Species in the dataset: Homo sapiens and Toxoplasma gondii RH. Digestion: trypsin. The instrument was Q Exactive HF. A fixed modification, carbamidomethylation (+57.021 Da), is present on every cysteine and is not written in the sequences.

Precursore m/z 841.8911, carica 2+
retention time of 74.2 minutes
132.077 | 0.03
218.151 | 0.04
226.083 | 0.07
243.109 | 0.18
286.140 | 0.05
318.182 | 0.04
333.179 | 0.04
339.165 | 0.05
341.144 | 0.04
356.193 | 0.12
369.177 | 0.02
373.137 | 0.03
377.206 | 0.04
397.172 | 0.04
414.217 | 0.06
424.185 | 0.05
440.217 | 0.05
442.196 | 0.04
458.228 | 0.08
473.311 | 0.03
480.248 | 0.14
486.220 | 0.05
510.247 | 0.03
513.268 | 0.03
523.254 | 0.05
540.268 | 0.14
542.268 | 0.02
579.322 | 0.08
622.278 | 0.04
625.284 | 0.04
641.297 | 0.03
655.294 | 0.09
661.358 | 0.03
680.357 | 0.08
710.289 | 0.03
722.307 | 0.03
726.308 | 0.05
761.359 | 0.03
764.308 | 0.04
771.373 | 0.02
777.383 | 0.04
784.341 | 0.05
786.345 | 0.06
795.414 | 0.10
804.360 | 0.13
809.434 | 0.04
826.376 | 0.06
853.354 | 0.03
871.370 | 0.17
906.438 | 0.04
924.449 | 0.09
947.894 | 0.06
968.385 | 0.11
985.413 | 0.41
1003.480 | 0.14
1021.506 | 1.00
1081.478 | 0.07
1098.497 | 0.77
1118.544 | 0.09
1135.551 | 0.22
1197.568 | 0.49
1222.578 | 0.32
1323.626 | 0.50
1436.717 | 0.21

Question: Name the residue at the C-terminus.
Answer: K, lysine.

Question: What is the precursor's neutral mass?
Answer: The m/z less the proton mass (1.00728), all multiplied by 2, is 1681.768 Da.

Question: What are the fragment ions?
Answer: y3 (377.206) | y4 (540.268) | y5 (655.294) | y6 (784.341) | y7 (871.370) | y8 (985.413) | y9 (1098.497) | y10 (1197.568) | b4 (373.137) | b5 (486.220) | y7-H2O (853.354) | y8-NH3 (968.385) | y9-NH3 (1081.478) | b7-H2O (680.357) | a5 (458.228) | int DGL (286.140)

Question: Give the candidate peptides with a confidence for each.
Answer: AEDGLVLNSEDYTEK (confidence 99%)